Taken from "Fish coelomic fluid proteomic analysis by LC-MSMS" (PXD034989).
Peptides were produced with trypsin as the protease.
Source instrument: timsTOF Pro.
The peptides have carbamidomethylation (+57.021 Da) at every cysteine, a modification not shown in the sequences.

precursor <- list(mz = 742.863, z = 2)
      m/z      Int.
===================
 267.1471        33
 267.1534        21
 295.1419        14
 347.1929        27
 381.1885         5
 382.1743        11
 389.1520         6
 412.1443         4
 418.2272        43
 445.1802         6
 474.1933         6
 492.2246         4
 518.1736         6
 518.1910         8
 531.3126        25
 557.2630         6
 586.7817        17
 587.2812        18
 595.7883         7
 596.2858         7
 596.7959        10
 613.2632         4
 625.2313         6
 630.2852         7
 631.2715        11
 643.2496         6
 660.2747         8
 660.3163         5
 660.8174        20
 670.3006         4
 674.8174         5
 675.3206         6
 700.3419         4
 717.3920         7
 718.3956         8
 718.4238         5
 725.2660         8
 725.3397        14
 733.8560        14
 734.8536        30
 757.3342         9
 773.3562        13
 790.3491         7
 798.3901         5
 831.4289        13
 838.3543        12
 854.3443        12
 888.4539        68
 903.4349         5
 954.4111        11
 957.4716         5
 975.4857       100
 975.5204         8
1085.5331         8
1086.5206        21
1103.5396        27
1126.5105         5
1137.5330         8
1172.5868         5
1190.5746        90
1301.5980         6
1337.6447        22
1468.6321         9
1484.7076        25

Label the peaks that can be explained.
y3 = 347.1929, y4 = 418.2272, y5 = 531.3126, y6 = 717.3920, y7 = 831.4289, y8 = 888.4539, y9 = 975.4857, y10 = 1103.5396, y11 = 1190.5746, y11^2 = 595.7883, y12 = 1337.6447, b2 = 295.1419, b3 = 382.1743, b8 = 954.4111, y9-18 = 957.4716, y10-18 = 1085.5331, y10-17 = 1086.5206, y11-18^2 = 586.7817, y11-17^2 = 587.2812, y12-18^2 = 660.3163, y12-17^2 = 660.8174, b4-18 = 492.2246, a2 = 267.1471, parent-18^2 = 733.8560, parent = 1484.7076, int. SGNW = 445.1802, y11^2 iso1 = 596.2858

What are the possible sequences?
FFSQSGNWIAAEK
Chance of being right: 0.99

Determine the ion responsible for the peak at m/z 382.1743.
mz=382.1743; ion=b3; description=the first 3 residues (FFS), charge 1+

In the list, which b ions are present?
b2, b3 and b8.

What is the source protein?
C-type lectin domain-containing protein (A0A8C1NTG1, Cyprinus carpio), residues 47 to 59; number of other genes with the same peptide: 5.

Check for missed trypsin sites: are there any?
None present.